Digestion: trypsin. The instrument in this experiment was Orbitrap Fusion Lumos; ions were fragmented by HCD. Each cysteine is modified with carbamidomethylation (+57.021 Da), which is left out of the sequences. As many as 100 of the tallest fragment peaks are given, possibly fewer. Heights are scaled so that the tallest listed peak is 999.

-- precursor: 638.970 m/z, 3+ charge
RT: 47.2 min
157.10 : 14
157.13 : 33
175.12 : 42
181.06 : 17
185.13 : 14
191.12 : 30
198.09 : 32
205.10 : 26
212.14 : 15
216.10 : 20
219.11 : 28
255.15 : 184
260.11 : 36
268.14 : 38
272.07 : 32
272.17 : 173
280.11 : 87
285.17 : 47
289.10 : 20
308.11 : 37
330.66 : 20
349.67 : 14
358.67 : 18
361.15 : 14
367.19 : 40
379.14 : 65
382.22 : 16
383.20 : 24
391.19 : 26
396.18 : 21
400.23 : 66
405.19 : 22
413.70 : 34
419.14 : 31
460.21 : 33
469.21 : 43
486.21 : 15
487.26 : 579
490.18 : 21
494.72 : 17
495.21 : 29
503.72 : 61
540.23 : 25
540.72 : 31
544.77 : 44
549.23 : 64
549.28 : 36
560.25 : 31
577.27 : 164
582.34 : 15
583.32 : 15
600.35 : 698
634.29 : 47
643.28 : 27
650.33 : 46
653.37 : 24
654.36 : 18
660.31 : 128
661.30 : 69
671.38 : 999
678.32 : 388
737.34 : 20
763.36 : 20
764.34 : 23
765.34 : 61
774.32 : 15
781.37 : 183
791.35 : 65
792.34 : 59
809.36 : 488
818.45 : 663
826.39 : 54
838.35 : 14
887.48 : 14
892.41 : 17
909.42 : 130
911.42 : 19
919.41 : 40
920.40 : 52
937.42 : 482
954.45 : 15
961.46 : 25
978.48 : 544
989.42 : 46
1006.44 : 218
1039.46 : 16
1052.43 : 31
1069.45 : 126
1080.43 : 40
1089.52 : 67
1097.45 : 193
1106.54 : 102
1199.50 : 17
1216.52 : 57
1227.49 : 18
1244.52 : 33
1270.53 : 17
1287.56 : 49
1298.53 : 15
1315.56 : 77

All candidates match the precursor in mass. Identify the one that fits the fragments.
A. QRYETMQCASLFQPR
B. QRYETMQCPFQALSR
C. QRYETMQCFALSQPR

(C)
Matched b and y ions by option: 15 for A, 13 for B and 20 for C.

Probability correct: 99%
Peaks accounted for: 157.13 = int AL-CO, 175.12 = y1, 185.13 = int AL, 191.12 = int FA-CO, 198.09 = int SQ-H2O, 216.10 = int SQ, 219.11 = int FA, 255.15 = y2-NH3, 260.11 = int MQ, 268.14 = b2-NH3, 272.17 = y2, 280.11 = int CF-CO, 285.17 = b2, 289.10 = int QC, 308.11 = int CF, 330.66 = b5-H2O 2+, 361.15 = int TMQ, 379.14 = int CFA, 382.22 = y3-H2O, 383.20 = y3-NH3, 396.18 = b6-H2O 2+, 400.23 = y3, 405.19 = b6 2+, 460.21 = b7-H2O 2+, 469.21 = b7 2+, 487.26 = y4, 540.23 = b8-H2O 2+, 540.72 = b8-NH3 2+, 544.77 = y9-H2O 2+, 549.23 = b8 2+, 549.28 = a4, 560.25 = b4-NH3, 577.27 = b4, 582.34 = y5-H2O, 583.32 = y5-NH3, 600.35 = y5, 650.33 = a5, 653.37 = y6-H2O, 654.36 = y6-NH3, 660.31 = b5-H2O, 671.38 = y6, 678.32 = b5, 781.37 = a6, 791.35 = b6-H2O, 792.34 = b6-NH3, 809.36 = b6, 818.45 = y7, 909.42 = a7, 919.41 = b7-H2O, 920.40 = b7-NH3, 937.42 = b7, 961.46 = y8-NH3, 978.48 = y8, 1069.45 = a8, 1080.43 = b8-NH3, 1089.52 = y9-NH3, 1097.45 = b8, 1106.54 = y9, 1216.52 = a9, 1227.49 = b9-NH3, 1244.52 = b9, 1287.56 = a10, 1298.53 = b10-NH3, 1315.56 = b10